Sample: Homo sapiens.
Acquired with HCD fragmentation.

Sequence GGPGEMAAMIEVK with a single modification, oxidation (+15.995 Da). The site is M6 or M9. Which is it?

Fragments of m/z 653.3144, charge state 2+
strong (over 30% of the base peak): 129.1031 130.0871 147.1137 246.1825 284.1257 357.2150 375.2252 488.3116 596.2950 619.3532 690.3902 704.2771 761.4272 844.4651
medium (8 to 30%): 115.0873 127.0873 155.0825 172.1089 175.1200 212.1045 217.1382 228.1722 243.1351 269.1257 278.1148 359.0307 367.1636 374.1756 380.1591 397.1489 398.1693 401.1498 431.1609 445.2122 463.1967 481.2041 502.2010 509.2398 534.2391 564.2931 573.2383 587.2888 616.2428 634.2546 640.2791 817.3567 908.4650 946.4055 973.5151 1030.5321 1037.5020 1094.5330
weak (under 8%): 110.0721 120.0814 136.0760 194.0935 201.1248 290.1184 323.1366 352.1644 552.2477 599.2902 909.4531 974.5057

site: M6 | peptide: GGPGEM[Oxidation]AAMIEVK. M6 accounts for y5 at 619.3532, y6 at 690.3902 and y7 at 761.4272, which M9 cannot do.

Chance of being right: 99%
Peak annotations: 127.0873 is int. GP-CO | 129.1031 is y1-H2O | 130.0871 is y1-NH3 | 147.1137 is y1 | 155.0825 is int. GP | 194.0935 is b3-H2O | 212.1045 is b3 | 228.1722 is y2-H2O | 243.1351 is int. IE | 246.1825 is y2 | 269.1257 is b4 | 284.1257 is int. PGE | 290.1184 is int. M[Oxidation]AA | 357.2150 is y3-H2O | 374.1756 is int. MIE | 375.2252 is y3 | 380.1591 is b5-H2O | 398.1693 is b5 | 431.1609 is int. PGEM[Oxidation] | 445.2122 is int. AMIE | 481.2041 is b6-CH4SO | 488.3116 is y4 | 502.2010 is int. PGEM[Oxidation]A | 552.2477 is b7-CH4SO | 564.2931 is y11-CH4SO++ | 573.2383 is int. PGEM[Oxidation]AA | 587.2888 is y11-H2O++ | 596.2950 is y11++ | 616.2428 is b7 | 619.3532 is y5 | 690.3902 is y6 | 761.4272 is y7 | 844.4651 is y8-CH4SO | 908.4650 is y8 | 1030.5321 is y10-CH4SO | 1037.5020 is y9 | 1094.5330 is y10